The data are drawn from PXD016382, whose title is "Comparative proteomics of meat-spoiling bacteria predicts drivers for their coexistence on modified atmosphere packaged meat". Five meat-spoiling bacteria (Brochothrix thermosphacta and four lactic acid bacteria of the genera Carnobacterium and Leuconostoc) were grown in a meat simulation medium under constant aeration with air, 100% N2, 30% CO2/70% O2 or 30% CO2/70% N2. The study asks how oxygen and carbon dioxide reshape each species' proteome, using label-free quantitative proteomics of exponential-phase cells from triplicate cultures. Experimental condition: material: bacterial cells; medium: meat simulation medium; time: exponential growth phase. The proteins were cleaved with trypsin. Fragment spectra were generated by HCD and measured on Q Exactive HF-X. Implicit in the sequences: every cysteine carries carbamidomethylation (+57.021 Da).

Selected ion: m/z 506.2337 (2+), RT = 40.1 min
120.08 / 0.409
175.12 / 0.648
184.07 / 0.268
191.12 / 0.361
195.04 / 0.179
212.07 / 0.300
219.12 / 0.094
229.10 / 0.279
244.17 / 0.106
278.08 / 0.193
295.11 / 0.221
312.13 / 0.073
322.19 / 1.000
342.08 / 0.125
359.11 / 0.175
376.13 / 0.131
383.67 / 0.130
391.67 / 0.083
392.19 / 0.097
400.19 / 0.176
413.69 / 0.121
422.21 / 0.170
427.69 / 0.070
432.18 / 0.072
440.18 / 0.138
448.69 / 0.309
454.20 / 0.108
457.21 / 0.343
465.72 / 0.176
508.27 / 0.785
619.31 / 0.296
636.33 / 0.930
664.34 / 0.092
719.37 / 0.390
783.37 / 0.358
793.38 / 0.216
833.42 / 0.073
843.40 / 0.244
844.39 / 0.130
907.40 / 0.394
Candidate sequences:
1. NNM[+15.9949]QWFR (near certain)
Monoisotopic mass: 1010.4392 Da; Explained intensity: 58%; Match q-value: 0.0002; Species: Carnobacterium maltaromaticum; Neutral mass: 1010.453 Da; Residues the ladder does not order: none
Identified fragments: 175.12 y1 | 322.19 y2 | 508.27 y3 | 636.33 y4 | 783.37 y5 | 392.19 y5^2+ | 229.10 b2 | 376.13 b3 | 619.31 y4-17 | 719.37 y5-64 | 383.67 y5-17^2+ | 833.42 y6-64 | 212.07 b2-17 | 312.13 b3-64 | 359.11 b3-17 | 120.08 F immonium